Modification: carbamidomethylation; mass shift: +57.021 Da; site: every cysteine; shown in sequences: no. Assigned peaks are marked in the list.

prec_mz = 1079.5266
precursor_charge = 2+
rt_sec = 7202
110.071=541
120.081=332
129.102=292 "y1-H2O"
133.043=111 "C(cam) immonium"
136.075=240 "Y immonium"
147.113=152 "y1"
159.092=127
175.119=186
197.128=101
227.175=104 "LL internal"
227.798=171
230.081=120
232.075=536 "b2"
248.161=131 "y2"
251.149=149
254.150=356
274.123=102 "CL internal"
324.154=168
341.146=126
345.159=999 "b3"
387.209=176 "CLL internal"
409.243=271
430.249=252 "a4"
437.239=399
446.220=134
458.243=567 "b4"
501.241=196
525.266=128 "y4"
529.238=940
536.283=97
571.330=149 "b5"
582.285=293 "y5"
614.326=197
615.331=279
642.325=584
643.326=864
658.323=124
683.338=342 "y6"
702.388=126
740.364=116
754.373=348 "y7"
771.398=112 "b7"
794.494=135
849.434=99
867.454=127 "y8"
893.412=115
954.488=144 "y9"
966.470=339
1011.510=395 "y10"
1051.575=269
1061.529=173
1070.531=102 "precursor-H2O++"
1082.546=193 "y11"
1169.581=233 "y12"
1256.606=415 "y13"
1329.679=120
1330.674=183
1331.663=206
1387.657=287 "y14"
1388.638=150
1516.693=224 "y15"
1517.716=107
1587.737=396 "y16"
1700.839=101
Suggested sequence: ACLLIAEMSSAGSLATGNYTK (99%)
Theoretical neutral mass: 2157.0446 Da
Backbone bonds with an ion: 18 of 20
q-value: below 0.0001
Protein: Uridine 5'-monophosphate synthase (Umps, P13439)
Taxon: Mus musculus
Neutral mass: 2157.039 Da
Order not shown by the fragments: A1-C2, N18-Y19

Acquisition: The sample was obtained from Mus musculus. Protease for the digest: trypsin. The fragmentation method was HCD, and the measurements were made on Orbitrap Exploris 480.